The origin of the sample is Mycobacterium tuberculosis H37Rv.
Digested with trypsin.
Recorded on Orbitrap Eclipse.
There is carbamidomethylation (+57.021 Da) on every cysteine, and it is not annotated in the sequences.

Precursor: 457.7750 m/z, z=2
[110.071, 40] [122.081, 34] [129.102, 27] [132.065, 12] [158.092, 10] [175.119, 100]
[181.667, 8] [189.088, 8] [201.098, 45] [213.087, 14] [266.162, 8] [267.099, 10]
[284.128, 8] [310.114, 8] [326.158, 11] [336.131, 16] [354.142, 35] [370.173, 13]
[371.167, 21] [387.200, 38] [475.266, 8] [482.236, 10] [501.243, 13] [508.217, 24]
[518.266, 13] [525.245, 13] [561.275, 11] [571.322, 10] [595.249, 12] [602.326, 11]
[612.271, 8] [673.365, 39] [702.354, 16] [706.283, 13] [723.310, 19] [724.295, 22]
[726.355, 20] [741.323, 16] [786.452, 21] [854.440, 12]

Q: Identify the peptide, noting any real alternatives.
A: KLAAATPSR
Probability correct: 99%

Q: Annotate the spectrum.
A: 175.12 (y1), 602.33 (y6), 673.37 (y7), 786.45 (y8), 158.09 (y1-NH3)

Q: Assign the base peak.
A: m/z 175.119 is due to y1, that is, the last residue (R), charge 1+.

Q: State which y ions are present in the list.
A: y1, y6, y7 and y8.

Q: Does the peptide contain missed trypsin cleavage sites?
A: Yes, 1: after K1.

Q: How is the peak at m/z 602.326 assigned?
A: The ion y6 gives the peak at m/z 602.326; it corresponds to the last 6 residues (AATPSR), charge 1+.